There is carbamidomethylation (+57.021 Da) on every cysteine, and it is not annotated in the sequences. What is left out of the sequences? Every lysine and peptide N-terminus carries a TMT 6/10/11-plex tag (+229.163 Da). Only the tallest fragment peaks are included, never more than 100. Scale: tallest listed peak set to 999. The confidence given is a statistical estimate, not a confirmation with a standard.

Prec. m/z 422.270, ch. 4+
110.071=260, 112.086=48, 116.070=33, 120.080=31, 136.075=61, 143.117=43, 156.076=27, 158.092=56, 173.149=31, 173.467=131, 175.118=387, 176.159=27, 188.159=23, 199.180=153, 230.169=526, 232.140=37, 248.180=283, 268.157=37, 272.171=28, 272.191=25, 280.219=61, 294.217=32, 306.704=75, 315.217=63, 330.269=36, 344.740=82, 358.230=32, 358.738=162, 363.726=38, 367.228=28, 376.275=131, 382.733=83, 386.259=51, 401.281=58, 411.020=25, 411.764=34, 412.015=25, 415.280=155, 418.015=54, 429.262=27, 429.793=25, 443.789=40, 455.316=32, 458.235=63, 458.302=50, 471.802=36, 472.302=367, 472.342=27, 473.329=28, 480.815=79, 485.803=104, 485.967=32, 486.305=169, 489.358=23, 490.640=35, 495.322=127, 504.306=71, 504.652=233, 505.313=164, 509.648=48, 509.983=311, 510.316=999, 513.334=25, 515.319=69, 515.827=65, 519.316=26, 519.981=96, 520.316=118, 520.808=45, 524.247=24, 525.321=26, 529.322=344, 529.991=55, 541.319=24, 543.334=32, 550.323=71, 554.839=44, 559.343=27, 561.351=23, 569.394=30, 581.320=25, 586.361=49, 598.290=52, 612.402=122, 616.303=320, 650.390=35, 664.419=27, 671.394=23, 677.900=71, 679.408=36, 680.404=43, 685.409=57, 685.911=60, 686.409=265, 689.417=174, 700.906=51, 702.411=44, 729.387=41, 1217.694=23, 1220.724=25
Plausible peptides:
  KELNNPKR (likely, 65%)
  KEINNPKR (long shot, 35%)
Measured neutral mass: 1685.051 Da
Peaks accounted for, taking the likeliest candidate: imm. R-NH3 = 112.086, y1-NH3 = 158.092, y1 = 175.118, cleaved tag = 230.169, b1^2 = 294.217, y3-NH3^2 = 306.704, y3^2 = 315.217, b2^2 = 358.738, y4-NH3^2 = 363.726, b3^2 = 415.280, parent-NH3^4 = 418.015, y5^2 = 429.262, b4^2 = 472.302, y6^2 = 485.803, b7^3 = 504.652, b5-H2O^2 = 520.316, b5-NH3^2 = 520.808, b5^2 = 529.322, y7-H2O^2 = 541.319, y7^2 = 550.323, y3-NH3 = 612.402

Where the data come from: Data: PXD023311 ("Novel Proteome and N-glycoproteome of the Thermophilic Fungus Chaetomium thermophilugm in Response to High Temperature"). organism=Thermochaetoides thermophila. Sample conditions: strain: CGMCC 3.17990; material: mycelium; medium: CCM medium; time: 3 days growth; temperature: 30, 50 and 55 °C mixed in one TMT set; fraction: 6. The enzyme used for digestion was trypsin. Acquired on Q Exactive Plus with HCD.